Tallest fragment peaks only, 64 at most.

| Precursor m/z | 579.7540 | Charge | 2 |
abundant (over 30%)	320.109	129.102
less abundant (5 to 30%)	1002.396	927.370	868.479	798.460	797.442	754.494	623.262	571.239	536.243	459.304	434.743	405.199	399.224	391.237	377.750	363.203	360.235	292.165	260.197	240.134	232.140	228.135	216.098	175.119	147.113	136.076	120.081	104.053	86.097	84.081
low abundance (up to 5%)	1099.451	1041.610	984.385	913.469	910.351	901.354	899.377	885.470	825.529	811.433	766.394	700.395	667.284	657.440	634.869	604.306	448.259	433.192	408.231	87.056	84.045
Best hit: RTYDMMEGR - confident
Chemical formula: C46H75N15O16S2
Calculated mass: 1157.4958 Da
Bonds covered: 6 of 8
Source protein: Nuclear receptor corepressor 2 (Ncor2, Q9WU42)
Protein positions: 1278-1286
Precursor neutral mass: 1157.493 Da
Order not fixed by the main ion series: Y3-D4, M6-E7
Interpreted peaks:
Imm-E-H2O: 84.045
Imm-M: 104.053
Imm-Y: 136.076
y1: 175.119
y2: 232.140
b4: 536.243
prec-NH3 2+: 571.239
y5: 623.262
b5: 667.284
a7: 899.377
y7: 901.354
b7-NH3: 910.351
b7: 927.370
b8: 984.385
y8: 1002.396

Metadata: The sample was sourced from Mus musculus. Experimental condition: material: nuclear extract; extract: GFP-trap immunoprecipitate. The proteins underwent trypsin digestion. Mass spectrometer: Q Exactive HF-X. Fragmentation method: HCD.